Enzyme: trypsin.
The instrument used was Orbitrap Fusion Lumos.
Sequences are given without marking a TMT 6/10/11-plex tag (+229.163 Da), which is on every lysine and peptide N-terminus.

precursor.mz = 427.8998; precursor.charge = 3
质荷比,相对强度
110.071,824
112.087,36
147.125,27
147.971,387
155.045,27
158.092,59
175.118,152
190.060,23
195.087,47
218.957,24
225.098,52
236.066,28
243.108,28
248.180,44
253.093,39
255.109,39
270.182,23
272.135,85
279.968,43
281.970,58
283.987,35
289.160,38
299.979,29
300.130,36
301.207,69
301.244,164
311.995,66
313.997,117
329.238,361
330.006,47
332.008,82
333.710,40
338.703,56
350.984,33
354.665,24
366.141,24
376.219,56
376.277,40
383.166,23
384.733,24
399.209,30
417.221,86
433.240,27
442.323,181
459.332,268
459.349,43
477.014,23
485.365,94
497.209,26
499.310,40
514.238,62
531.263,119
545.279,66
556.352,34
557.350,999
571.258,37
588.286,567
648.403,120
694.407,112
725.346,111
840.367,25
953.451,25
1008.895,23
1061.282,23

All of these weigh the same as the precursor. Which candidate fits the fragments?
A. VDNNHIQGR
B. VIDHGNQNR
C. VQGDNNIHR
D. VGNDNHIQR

The answer is B.

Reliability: 99%
Interpreted peaks: 175.12: y1; 289.16: y2; 417.22: y3; 531.26: y4; 588.29: y5; 725.35: y6; 840.37: y7; 953.45: y8; 329.24: b1; 442.32: b2; 557.35: b3; 694.41: b4; 376.22: b5++; 433.24: b6++; 158.09: y1-NH3; 272.14: y2-NH3; 399.21: y3-H2O; 514.24: y4-NH3; 571.26: y5-NH3; 354.67: y6-NH3++; 338.70: b4-H2O++; 301.24: a1; 195.09: internal-HG; 225.10: internal-DH-CO; 243.11: internal-NQ; 253.09: internal-DH; 300.13: internal-GNQ; 110.07: H immonium; 112.09: R-NH3 immonium